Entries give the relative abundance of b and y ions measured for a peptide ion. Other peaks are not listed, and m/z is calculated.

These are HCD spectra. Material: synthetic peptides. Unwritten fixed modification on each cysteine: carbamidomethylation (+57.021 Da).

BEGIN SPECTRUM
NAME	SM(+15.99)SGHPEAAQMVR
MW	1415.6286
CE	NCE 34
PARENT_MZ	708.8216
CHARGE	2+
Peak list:
175.1190,67 y1
235.0747,34 b2
379.1282,16 b4
405.2278,13 y3
451.2317,23 y8^2
516.1871,147 b5
519.7611,32 y9^2
533.2864,17 y4
548.2719,14 y10^2
591.7878,41 y11^2
604.3235,18 y5
675.3607,64 y6
804.4033,46 y7
901.4560,999 y8
1038.5149,37 y9
1095.5364,20 y10
1182.5684,48 y11
END SPECTRUM

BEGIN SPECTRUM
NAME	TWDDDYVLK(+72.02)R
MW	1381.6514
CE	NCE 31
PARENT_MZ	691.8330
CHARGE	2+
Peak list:
175.1190,555 y1
288.1343,335 b2
375.2350,120 y2
488.3191,260 y3
518.1882,6 b4
548.2695,6 y8^2
587.3875,234 y4
641.3091,51 y9^2
750.4509,369 y5
865.4778,215 y6
980.5048,367 y7
1095.5317,999 y8
1281.6110,34 y9
END SPECTRUM

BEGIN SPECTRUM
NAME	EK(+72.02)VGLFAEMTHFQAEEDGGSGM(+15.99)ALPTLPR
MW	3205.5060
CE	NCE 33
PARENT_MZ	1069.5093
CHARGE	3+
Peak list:
175.1190,337 y1
272.1717,337 y2
330.1660,394 b2
385.2558,122 y3
429.2344,113 b3
486.2558,96 b4
583.3562,999 y5
599.3399,90 b5
767.4774,84 y7
971.5342,69 y9
1115.5878,93 y11
1172.6093,92 y12
1287.6361,70 y13
1545.7213,119 y15
END SPECTRUM

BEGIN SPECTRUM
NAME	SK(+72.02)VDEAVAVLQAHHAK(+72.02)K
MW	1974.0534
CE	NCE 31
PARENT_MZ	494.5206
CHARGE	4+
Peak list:
147.1128,332 y1
255.1452,69 y6^3
288.1554,280 b2
297.8314,25 y7^3
335.5261,28 y8^3
346.6956,102 y5^2
347.2289,94 y2
351.6689,79 b6^2
368.5489,16 y9^3
382.2141,156 y6^2
387.2238,198 b3
392.2279,77 y10^3
401.2031,39 b7^2
418.2660,110 y3
436.7216,6 b8^2
446.2434,134 y7^2
502.2508,178 b4
502.7854,999 y8^2
530.2863,384 y14^3
552.3196,582 y9^2
555.3250,214 y4
563.3090,12 y15^3
587.8382,963 y10^2
610.3232,65 b16^3
631.2933,290 b5
637.3724,188 y11^2
642.3457,56 b12^2
692.3839,169 y5
702.3304,296 b6
737.4122,22 y13^2
763.4210,196 y6
794.9257,29 y14^2
801.3989,114 b7
872.4360,6 b8
891.4796,118 y7
1004.5636,156 y8
END SPECTRUM

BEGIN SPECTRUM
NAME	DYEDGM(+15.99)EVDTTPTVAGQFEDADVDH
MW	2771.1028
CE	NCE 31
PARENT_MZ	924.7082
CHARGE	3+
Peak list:
156.0768,586 y1
271.1037,430 y2
279.0975,183 b2
370.1721,73 y3
408.1401,218 b3
474.1907,204 y8^2
485.1991,343 y4
538.2200,127 y9^2
556.2361,424 y5
602.2493,21 y11^2
671.2631,357 y6
750.8337,539 y14^2
800.3057,474 y7
856.2665,19 b7
947.3741,710 y8
955.3350,277 b8
1023.4504,55 y19^2
1075.4327,116 y9
1132.4541,999 y10
1203.4912,509 y11
1272.4573,58 b11
1302.5597,198 y12
1403.6074,16 y13
1470.5577,46 b13
1500.6602,66 y14
END SPECTRUM

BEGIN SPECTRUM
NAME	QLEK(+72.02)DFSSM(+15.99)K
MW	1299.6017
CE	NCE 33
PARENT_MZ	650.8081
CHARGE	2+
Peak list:
147.1128,709 y1
242.1499,232 b2
294.1482,336 y2
371.1925,201 b3
381.1802,495 y3
465.7155,163 y7^2
468.2122,656 y4
530.2368,25 y8^2
615.2807,605 y5
730.3076,999 y6
930.4237,541 y7
1059.4663,550 y8
1172.5504,166 y9
END SPECTRUM

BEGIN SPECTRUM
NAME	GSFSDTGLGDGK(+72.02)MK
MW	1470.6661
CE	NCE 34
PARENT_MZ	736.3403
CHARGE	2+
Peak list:
145.0608,95 b2
147.1128,370 y1
278.1533,179 y2
292.1292,55 b3
379.1612,77 b4
478.2694,78 y3
535.2908,531 y4
650.3178,180 y5
663.2875,83 b13^2
707.3392,999 y6
820.4233,294 y7
877.4448,833 y8
978.4924,687 y9
1093.5194,426 y10
1180.5514,571 y11
END SPECTRUM